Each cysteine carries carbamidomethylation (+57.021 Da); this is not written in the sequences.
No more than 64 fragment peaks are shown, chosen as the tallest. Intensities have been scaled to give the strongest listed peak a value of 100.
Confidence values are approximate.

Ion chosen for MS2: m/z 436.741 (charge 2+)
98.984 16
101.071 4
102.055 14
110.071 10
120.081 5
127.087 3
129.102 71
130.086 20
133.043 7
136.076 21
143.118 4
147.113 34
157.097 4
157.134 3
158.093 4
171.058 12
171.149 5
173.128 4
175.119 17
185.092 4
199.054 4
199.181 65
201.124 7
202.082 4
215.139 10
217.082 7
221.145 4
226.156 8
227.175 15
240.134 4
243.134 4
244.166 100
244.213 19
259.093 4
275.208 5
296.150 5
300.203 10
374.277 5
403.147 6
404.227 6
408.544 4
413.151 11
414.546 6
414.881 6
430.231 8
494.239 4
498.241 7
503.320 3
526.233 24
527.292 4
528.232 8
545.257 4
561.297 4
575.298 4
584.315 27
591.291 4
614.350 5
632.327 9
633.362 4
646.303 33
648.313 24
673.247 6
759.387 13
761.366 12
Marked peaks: 244.166 [y2], 129.102 [y1-H2O], 199.181 [a2], 147.113 [y1], 646.303 [y6], 130.086 [y1-NH3], 227.175 [b2], 759.387 [y7], 430.231 [y4], 226.156 [y2-H2O], 528.232 [y5-NH3], 403.147 [TDAD internal], 545.257 [y5]
Interpretation: ILTDADPK
Certainty: confident
Not ruled out: none close
Share of listed intensity explained: 49%
Measured neutral mass: 871.467 Da
Order not shown by the fragments: A5-D6

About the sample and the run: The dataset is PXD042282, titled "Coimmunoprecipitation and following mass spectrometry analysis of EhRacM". Material from Entamoeba histolytica HM-1:IMSS was analysed. Recorded for this sample: strain: HM-1:IMSS; material: trophozoites; genotype: empty vector (pEhEx-HA mock); treatment: DSP crosslinking; medium: BIS medium; extract: anti-HA co-immunoprecipitation eluate. Digestion protease: trypsin. The instrument in this experiment was Orbitrap Fusion Lumos.